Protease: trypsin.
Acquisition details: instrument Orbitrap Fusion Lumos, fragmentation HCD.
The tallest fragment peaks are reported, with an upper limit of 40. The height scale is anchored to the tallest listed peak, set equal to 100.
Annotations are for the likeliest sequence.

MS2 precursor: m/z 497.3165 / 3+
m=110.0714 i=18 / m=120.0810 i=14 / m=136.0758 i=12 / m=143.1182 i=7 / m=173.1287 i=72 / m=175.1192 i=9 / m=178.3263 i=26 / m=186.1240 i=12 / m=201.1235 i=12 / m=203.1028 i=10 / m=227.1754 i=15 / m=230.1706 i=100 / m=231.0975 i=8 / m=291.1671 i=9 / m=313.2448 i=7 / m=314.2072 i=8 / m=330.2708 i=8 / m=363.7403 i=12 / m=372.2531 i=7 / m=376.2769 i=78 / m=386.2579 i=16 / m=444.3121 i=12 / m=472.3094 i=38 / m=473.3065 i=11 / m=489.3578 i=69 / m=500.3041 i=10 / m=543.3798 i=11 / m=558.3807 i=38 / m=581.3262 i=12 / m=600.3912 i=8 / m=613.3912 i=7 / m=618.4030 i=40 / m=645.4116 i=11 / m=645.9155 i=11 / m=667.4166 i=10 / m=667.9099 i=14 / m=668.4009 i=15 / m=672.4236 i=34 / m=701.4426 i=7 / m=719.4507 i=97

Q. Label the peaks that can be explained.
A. y1 376.2769 | y2 489.3578 | y3 618.4030 | y4 719.4507 | y7(2+) 645.4116 | b2 201.1235 | b3 558.3807 | b4 672.4236 | y3-H2O 600.3912 | y4-H2O 701.4426 | a2 173.1287 | TE-CO internal 203.1028 | TE internal 231.0975 | K(tmt)N-CO internal 444.3121 | K(tmt)N internal 472.3094 | cleaved tag 230.1706 | y7(2+) isotope 645.9155

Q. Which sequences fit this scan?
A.
* SIK(tmt)NVTELK(tmt) 99%

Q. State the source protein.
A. Replication termination factor 2 (RTF2, Q9BY42), residues 84 to 92.